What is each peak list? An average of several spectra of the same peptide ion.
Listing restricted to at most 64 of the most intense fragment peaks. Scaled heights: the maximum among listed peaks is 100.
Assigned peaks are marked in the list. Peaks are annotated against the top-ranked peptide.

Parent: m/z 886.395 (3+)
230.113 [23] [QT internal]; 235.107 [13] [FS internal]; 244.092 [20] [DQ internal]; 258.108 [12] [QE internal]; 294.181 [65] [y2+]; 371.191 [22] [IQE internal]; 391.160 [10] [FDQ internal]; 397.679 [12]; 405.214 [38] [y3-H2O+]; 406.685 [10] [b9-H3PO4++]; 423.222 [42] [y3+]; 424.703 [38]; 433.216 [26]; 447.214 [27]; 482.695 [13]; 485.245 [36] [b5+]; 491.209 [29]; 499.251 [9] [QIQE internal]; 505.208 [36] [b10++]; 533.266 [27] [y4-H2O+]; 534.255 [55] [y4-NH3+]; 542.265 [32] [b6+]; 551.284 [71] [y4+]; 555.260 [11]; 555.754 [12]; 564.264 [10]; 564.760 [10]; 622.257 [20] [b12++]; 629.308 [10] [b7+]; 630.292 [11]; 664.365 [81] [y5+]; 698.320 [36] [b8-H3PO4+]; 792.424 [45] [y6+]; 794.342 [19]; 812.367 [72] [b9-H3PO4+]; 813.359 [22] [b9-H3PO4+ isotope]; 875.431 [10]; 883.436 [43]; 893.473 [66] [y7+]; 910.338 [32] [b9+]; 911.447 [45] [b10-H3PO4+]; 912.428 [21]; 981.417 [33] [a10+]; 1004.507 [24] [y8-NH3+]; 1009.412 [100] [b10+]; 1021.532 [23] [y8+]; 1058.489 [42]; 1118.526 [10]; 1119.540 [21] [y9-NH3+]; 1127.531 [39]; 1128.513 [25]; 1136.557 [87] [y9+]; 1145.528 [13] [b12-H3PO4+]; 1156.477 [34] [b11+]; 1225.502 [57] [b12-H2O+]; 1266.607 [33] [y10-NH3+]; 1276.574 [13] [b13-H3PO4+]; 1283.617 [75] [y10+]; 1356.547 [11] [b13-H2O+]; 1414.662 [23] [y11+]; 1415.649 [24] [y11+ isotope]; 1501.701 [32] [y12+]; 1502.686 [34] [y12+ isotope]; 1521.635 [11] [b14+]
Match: RAGAEGSS(ph)NVFSMFDQTQIQEFK - 0.60 / RAGAEGS(ph)SNVFSMFDQTQIQEFK - 0.40
Too few site-determining ions to place the modification firmly.
Protein: Myosin regulatory light chain 11 (Myl11, P97457) | Location: 9-31 | Protein's organism: Mus musculus

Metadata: Taxon: Mus musculus. MS2 fragmentation method: HCD.